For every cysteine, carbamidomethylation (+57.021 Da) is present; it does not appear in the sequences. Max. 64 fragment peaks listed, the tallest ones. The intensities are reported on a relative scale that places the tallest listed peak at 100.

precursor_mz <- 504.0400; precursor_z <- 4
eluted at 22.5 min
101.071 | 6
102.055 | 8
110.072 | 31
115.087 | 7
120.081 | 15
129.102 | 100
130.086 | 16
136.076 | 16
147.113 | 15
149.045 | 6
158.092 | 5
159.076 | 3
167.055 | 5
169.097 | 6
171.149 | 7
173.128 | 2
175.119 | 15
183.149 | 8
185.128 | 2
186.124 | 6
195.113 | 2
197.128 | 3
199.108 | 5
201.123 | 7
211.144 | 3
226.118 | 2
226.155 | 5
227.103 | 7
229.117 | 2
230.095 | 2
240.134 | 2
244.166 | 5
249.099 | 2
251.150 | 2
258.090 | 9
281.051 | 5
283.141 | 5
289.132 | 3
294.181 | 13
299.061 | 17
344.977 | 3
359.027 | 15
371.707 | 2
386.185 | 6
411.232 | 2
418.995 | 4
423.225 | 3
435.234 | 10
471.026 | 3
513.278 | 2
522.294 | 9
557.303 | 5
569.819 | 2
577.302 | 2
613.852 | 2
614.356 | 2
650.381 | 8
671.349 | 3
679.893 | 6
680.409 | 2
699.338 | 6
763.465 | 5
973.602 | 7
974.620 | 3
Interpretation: DGKKPEPCKPILKVEFK (90%)
Mass error: +8.9 ppm | Matched intensity: 45% | Source protein: Syntaxin-binding protein 5 (STXBP5, Q5T5C0)
What each peak is:
101.071 | 6 [?]
102.055 | 8 [imm(E)]
110.072 | 31 [?]
115.087 | 7 [?]
120.081 | 15 [imm(F)]
129.102 | 100 [y1-H2O+]
130.086 | 16 [y1-NH3+]
136.076 | 16 [?]
147.113 | 15 [y1+]
149.045 | 6 [?]
158.092 | 5 [?]
159.076 | 3 [?]
167.055 | 5 [?]
169.097 | 6 [?]
171.149 | 7 [?]
173.128 | 2 [?]
175.119 | 15 [?]
183.149 | 8 [?]
185.128 | 2 [?]
186.124 | 6 [?]
195.113 | 2 [?]
197.128 | 3 [?]
199.108 | 5 [?]
201.123 | 7 [?]
211.144 | 3 [?]
226.118 | 2 [?]
226.155 | 5 [?]
227.103 | 7 [?]
229.117 | 2 [?]
230.095 | 2 [?]
240.134 | 2 [?]
244.166 | 5 [?]
249.099 | 2 [?]
251.150 | 2 [?]
258.090 | 9 [?]
281.051 | 5 [?]
283.141 | 5 [b3-H2O+]
289.132 | 3 [?]
294.181 | 13 [y2+]
299.061 | 17 [?]
344.977 | 3 [?]
359.027 | 15 [?]
371.707 | 2 [?]
386.185 | 6 [int PCK]
411.232 | 2 [b4-H2O+]
418.995 | 4 [?]
423.225 | 3 [y3+]
435.234 | 10 [?]
471.026 | 3 [?]
513.278 | 2 [?]
522.294 | 9 [y4+]
557.303 | 5 [?]
569.819 | 2 [?]
577.302 | 2 [?]
613.852 | 2 [?]
614.356 | 2 [y15+++]
650.381 | 8 [y5+]
671.349 | 3 [?]
679.893 | 6 [y11++]
680.409 | 2 [?]
699.338 | 6 [?]
763.465 | 5 [y6+]
973.602 | 7 [y8+]
974.620 | 3 [?]

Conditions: The sample derives from Homo sapiens. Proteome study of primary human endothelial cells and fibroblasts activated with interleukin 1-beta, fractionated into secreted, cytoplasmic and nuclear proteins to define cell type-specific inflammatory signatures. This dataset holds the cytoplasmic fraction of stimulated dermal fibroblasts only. The sample: material: primary fibroblasts; treatment: interleukin 1-beta; extract: cytoplasmic fraction; method: Q Exactive, data-dependent, label-free. The digestion used trypsin. Method used for fragmentation: HCD.